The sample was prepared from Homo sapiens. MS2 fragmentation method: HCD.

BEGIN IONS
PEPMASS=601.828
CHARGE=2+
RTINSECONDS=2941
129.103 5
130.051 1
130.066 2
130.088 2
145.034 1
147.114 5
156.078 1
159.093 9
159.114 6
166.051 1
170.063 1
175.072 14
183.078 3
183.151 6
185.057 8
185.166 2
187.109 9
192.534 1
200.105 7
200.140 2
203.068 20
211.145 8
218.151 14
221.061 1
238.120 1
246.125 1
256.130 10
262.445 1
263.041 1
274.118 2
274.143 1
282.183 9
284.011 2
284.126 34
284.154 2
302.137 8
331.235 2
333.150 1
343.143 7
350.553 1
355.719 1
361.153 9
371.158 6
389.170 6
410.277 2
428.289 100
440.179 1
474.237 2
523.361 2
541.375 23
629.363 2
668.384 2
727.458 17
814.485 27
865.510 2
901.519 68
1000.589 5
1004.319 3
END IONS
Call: DSVSSWLPLAK, probability 0.99
Explained intensity: 89%
Backbone bonds with an ion: 9 of 10
Species: Homo sapiens
Peak assignments: 129.103 y1-H2O | 130.088 y1-NH3 | 147.114 y1 | 159.093 imm(W) | 159.114 internal-SV-CO | 175.072 a2 | 183.151 internal-LP-CO | 185.057 b2-H2O | 187.109 internal-SV | 200.140 y2-H2O | 203.068 b2 | 211.145 internal-LP | 218.151 y2 | 246.125 internal-SW-CO | 274.118 internal-SW | 274.143 a3 | 282.183 internal-PLA | 284.126 b3-H2O | 302.137 b3 | 331.235 y3 | 343.143 internal-SSW-H2O | 355.719 y6-NH3^2 | 361.153 internal-SSW | 371.158 b4-H2O | 389.170 b4 | 410.277 y4-H2O | 428.289 y4 | 474.237 internal-SSWL | 541.375 y5 | 727.458 y6 | 814.485 y7 | 901.519 y8 | 1000.589 y9